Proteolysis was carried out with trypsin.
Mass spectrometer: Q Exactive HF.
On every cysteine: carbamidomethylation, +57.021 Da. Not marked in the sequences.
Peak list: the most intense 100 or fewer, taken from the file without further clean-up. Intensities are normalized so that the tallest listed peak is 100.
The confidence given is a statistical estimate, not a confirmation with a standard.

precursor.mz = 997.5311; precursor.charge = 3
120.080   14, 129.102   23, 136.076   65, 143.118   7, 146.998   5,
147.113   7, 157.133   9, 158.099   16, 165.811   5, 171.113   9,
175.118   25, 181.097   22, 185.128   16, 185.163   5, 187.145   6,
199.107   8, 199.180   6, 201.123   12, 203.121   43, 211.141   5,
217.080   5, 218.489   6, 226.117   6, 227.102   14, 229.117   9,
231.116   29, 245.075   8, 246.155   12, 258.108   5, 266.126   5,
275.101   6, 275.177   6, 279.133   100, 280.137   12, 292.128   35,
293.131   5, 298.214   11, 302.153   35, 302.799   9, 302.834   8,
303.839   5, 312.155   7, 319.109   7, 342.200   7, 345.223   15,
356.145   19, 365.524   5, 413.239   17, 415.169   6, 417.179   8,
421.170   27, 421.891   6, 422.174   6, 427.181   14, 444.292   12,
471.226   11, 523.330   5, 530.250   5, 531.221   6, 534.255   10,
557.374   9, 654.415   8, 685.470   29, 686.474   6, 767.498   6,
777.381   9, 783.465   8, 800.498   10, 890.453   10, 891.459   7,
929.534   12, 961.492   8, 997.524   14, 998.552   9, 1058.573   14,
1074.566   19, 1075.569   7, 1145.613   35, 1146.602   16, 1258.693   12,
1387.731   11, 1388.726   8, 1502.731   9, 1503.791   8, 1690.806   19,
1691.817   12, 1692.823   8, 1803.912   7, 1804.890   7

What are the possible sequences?
  YQELKDIIAILGMDELSEEDKLVVAR, very strong

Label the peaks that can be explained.
175.118 is y1 | 246.155 is y2 | 345.223 is y3 | 444.292 is y4 | 557.374 is y5 | 685.470 is y6 | 800.498 is y7 | 929.534 is y8 | 1058.573 is y9 | 1145.613 is y10 | 1258.693 is y11 | 1387.731 is y12 | 1803.912 is y16 | 292.128 is b2 | 421.170 is b3 | 534.255 is b4 | 777.381 is b6 | 890.453 is b7 | 1074.566 is b9 | 783.465 is y7-NH3 | 275.101 is b2-NH3 | 997.524 is precursor+++ | 298.214 is IIA internal | 302.153 is LGM internal | 342.200 is DII internal | 413.239 is DIIA internal | 417.179 is LGMD internal | 136.076 is Y immonium | 293.131 is b2 isotope | 422.174 is b3 isotope | 686.474 is y6 isotope | 891.459 is b7 isotope | 1075.569 is b9 isotope | 1388.726 is y12 isotope